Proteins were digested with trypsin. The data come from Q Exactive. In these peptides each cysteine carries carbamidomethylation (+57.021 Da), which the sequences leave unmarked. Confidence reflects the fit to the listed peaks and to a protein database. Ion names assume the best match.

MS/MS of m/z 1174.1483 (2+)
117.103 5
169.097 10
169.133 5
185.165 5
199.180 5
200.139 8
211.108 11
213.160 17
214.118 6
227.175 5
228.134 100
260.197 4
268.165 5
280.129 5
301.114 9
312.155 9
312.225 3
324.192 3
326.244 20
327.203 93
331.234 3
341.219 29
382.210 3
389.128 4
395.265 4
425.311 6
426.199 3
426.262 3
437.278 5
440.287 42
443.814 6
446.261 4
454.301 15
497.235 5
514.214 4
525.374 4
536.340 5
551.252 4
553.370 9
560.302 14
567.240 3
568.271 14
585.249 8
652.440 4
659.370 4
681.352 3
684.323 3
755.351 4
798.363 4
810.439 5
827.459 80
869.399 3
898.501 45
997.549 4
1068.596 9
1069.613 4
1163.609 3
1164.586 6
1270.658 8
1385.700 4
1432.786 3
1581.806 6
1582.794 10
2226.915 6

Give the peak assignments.
  228.134 b2
  327.203 b3
  827.459 y8
  898.501 y9
  440.287 b4
  341.219 internal QVL
  326.244 internal VLI
  213.160 internal VL
  454.301 internal QVLI
  568.271 internal PAVNDA
  560.302 y5
  211.108 b2-NH3
  169.097 internal AP
  301.114 internal NDA
  1068.596 y11
  312.155 internal PVD
  553.370 b5
  200.139 a2
  1270.658 y13
  585.249 internal PVDSDA
  425.311 internal VLIV
  1581.806 y16
  214.118 internal VN
  497.235 internal PAVND
  536.340 b5-NH3
  227.175 internal LI
  268.165 internal VAP
  199.180 internal LI-CO
  185.165 internal VL-CO
  810.439 y8-NH3
  659.370 y6
  1385.700 y14
  446.261 y4
  525.374 a5
  652.440 b6
  514.214 internal PVDSD
  260.197 y2
  997.549 y10
  389.128 internal DSDA
  1432.786 b14-NH3
  382.210 internal PAVN
  331.234 y3
  426.199 internal NPVD

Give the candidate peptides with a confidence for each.
1. VQVLIVNPVDSDAVAPAVNDAIK, almost certain